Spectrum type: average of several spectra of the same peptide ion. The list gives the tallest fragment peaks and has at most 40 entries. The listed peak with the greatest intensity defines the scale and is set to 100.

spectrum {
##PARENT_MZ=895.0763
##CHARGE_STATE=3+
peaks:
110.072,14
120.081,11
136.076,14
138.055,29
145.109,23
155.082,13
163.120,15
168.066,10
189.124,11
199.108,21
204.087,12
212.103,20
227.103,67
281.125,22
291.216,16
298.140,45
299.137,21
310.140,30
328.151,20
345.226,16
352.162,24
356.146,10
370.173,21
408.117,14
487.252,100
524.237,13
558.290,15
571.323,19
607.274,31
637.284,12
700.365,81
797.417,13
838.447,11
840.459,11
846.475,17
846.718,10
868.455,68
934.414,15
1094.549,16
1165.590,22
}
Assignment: [iTRAQ4plex]-LSPEEPAPEAPETPET[Phospho]PEAPGGSAV, probability 55%; else [iTRAQ4plex]-LSPEEPAPEAPET[Phospho]PETPEAPGGSAV, probability 30%
Same sequence; the site is what is uncertain.
From protein: TSC22 domain family protein 3 (Tsc22d3, Q9Z2S7); Position in protein: 113-137; Organism: Mus musculus
Peak labels for the first candidate: 189.124 = y2 +AV | 487.252 = y6 | 558.290 = y7 +A | 345.226 = b2 +[iTRAQ4plex]-LS | 571.323 = b4 +PE | 700.365 = b5 +E | 797.417 = b6 +P | 868.455 = b7 +A | 1094.549 = b9 +PE | 1165.590 = b10 +A | 840.459 = a7 | 212.103 = internal PGG | 298.140 = internal EPA | 299.137 = internal PGGS | 310.140 = internal PET-H2O | 328.151 = internal PET | 356.146 = internal PEE | 370.173 = internal PGGSA | 408.117 = internal PET[Phospho] | 524.237 = internal PEEPA | 145.109 = intact tag

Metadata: Sample species: Mus musculus. Fragmentation was done with HCD.